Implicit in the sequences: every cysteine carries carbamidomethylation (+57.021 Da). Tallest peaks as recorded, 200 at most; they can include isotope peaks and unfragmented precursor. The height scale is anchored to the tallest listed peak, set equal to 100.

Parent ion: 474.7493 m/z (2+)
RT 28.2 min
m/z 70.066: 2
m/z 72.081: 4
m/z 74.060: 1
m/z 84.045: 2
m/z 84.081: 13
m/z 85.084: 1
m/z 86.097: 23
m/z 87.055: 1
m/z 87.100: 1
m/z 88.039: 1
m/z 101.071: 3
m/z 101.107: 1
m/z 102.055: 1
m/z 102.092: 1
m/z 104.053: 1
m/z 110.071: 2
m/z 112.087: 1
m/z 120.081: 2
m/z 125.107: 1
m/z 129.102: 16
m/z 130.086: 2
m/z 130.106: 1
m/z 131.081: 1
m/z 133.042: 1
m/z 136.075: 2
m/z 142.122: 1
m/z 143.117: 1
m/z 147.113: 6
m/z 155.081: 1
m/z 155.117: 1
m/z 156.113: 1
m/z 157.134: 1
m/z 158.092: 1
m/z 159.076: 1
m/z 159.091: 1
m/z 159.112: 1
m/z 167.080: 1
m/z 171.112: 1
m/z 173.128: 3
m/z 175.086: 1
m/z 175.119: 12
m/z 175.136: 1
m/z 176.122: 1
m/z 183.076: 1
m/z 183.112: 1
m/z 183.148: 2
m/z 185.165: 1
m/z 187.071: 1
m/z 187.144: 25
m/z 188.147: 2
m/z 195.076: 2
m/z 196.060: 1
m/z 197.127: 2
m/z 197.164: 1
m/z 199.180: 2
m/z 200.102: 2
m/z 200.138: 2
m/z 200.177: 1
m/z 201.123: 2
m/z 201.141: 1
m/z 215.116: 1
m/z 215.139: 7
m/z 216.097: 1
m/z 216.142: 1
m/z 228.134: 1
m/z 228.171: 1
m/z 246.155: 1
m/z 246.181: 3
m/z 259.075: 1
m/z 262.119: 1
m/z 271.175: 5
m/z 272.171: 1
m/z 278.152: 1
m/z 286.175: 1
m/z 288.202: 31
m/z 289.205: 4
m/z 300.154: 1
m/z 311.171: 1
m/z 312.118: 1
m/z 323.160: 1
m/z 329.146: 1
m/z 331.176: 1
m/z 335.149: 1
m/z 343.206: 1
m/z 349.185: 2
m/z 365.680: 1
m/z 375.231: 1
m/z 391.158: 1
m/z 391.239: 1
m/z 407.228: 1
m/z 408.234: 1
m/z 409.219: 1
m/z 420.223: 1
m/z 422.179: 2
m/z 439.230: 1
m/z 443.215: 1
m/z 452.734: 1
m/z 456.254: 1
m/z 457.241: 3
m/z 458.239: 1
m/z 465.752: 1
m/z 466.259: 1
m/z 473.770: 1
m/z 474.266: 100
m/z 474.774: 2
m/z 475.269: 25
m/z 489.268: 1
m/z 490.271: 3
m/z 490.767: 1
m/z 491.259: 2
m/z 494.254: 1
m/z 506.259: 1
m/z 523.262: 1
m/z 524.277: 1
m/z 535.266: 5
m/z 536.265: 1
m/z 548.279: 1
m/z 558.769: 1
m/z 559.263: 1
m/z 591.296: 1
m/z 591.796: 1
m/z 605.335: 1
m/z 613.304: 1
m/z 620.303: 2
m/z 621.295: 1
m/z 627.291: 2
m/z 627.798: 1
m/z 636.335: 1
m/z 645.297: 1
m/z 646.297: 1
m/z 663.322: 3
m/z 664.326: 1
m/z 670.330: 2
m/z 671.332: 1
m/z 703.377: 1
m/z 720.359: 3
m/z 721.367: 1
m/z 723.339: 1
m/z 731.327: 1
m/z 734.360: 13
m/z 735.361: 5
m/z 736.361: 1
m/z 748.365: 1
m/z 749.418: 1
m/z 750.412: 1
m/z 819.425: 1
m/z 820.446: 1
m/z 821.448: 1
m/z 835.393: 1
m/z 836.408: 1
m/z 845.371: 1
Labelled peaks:
74.060 → a(1)
84.045 → Imm-Q-NH3
86.097 → Imm-L/I
87.100 → Imm-L/I 13C
101.071 → Imm-Q
112.087 → Imm-R-NH3
133.042 → Imm-C(cam)
158.092 → y(1)-NH3
175.119 → y(1)
176.122 → y(1) 13C
187.144 → a(2)
188.147 → a(2) 13C
197.127 → b(2)-H2O
215.139 → b(2)
216.142 → b(2) 13C
286.175 → b(3)
323.160 → y(5)-H2O^2
335.149 → y(2)
422.179 → y(3)
535.266 → y(4)
536.265 → y(4) 13C
646.297 → y(5)-NH3
663.322 → y(5)
664.326 → y(5) 13C
734.360 → y(6)
735.361 → y(6) 13C
736.361 → y(6) 13C2
Match: TIAQLSCR (confidence 0.99)
Mods: only the fixed ones | Formula: C38H69N13O13S | Precursor error: -1.9 ppm | Bond coverage: 6 of 7 | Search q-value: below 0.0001 | Protein: Uncharacterized protein (A0A7M7H737) | Observed mass: 947.484 Da | Order taken from the database: T1-I2
Another precursor seems to contribute: KAIFGADVK/2 at m/z 474.78, with y(1) 147.113, b(2) 200.138, y(2) 246.181, y(5) 489.268, y(6) 636.335, b(7) 703.377, y(7) 749.418

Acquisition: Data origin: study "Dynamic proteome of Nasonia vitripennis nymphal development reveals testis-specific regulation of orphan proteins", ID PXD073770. In terms of species, the sample is from Nasonia vitripennis. Digest: trypsin. MS instrument: Q Exactive HF.